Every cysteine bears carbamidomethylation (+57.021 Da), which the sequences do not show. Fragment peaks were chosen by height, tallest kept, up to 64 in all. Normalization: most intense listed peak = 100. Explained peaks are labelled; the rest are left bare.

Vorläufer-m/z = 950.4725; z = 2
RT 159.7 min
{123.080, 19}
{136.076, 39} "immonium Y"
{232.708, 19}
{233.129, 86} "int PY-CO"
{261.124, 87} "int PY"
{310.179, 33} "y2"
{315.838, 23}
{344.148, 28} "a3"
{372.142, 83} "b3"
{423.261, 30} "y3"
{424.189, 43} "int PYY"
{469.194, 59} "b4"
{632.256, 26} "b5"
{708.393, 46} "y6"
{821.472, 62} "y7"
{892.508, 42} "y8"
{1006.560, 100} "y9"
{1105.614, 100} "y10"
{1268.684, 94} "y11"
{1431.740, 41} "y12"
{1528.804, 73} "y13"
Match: [Formyl]-DDLPYYVNALADVLYK
Posterior probability: 90%
Modifications: formylation on the N-terminus | Elemental formula: C89H130N18O28 | Calculated monoisotopic mass: 1898.9302 Da | Explained intensity: 95% | From protein: Cytochrome b-c1 complex subunit 2, mitochondrial (QCR2, P07257) | Species: Saccharomyces cerevisiae | Observed mass: 1898.930 Da | Order not fixed by the main ion series: D1-L3, A11-V13, Y15-K16

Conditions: The specimen is from Saccharomyces cerevisiae. Conditions of this sample: material: mitochondria. Enzyme used for proteolysis: trypsin. Instrument | Orbitrap Exploris 480.